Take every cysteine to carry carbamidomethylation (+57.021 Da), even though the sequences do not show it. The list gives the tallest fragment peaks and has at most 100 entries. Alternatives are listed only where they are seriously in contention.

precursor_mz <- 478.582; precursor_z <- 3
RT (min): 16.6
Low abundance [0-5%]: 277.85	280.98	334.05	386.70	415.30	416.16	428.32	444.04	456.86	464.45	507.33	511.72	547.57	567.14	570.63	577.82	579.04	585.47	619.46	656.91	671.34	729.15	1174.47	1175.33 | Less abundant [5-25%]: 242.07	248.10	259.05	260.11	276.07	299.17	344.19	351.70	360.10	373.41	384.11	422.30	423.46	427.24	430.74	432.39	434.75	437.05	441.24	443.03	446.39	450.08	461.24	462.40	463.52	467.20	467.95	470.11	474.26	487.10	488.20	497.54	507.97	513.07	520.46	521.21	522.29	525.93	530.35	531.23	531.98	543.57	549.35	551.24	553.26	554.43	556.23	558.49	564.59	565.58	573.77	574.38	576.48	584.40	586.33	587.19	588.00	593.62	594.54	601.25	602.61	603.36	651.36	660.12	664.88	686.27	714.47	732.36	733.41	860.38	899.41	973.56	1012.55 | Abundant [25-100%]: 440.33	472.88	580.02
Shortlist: {"DCGKIKEDDLIK": "99%"}
Elemental formula: C60H104N16O22S; Theoretical neutral mass: 1432.7232 Da; Explained intensity: 45%; Bond coverage: 9 of 11; Observed mass: 1432.724 Da; Order not fixed by the main ion series: G3-K4, I11-K12
Ions assigned: a2 248.10 | y2 260.11 | b2 276.07 | y3 373.41 | y7^2 430.74 | y11^3 440.33 | b4-H2O 443.03 | b4 461.24 | parent-H2O^3 472.88 | y4 488.20 | b9^2 531.23 | b5-H2O 556.23 | b5 574.38 | y10^2 580.02 | b10^2 588.00 | y5 603.36 | y11^2 660.12 | y6 732.36 | y6 isotope 733.41 | y7 860.38 | y8 973.56 | b10 1174.47 | b10 isotope 1175.33

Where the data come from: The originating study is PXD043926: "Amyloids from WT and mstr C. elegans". Sample from Caenorhabditis elegans. The sample: strain: N2; genotype: wild type; material: whole worms; time: young adult; extract: amyloid enrichment (water-recovered, NaCl-precipitated insoluble fraction). Proteins were subjected to digestion with trypsin. MS2 spectra: HCD, acquired on Orbitrap Fusion Lumos. Expect fragment mass errors of up to 0.5 m/z.